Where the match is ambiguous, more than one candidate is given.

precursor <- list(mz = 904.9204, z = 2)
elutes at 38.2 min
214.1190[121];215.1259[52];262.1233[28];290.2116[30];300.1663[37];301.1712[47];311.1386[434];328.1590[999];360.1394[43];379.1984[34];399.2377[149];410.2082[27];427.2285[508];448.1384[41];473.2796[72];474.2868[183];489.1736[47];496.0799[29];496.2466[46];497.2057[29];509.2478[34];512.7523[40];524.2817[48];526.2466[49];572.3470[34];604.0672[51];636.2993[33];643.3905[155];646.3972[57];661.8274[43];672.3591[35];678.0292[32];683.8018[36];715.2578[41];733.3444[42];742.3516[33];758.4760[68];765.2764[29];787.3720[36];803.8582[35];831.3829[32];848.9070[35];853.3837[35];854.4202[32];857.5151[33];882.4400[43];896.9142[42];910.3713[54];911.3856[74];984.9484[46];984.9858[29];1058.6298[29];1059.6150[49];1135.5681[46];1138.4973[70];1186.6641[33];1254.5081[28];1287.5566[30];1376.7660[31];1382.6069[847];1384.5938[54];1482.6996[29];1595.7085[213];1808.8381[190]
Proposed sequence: NVNVPFDIC(+57.02)NQEMTK
Confidence in the match: confident, 99%
Alternative assignments: none in contention
Modifications: carbamidomethylation on C9; Theoretical neutral mass: 1807.8233 Da; Bonds covered: 8 of 14; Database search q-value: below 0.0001; Order taken from the database: N1-V2, D7-I8, C9-N10, Q11-E12, M13-K15
Fragment ions: 379.20 (y3), 636.30 (y5), 910.37 (y7), 1138.50 (y9), 1382.61 (y11), 1595.71 (y13), 214.12 (b2), 328.16 (b3), 427.23 (b4), 524.28 (b5), 311.14 (b3-17), 410.21 (b4-17), 882.44 (b8-17), 300.17 (a3)

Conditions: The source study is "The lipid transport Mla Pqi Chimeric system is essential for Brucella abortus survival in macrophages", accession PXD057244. In terms of species, the sample is from Brucella abortus. Protease for the digest: trypsin. For these measurements the instrument was timsTOF Pro.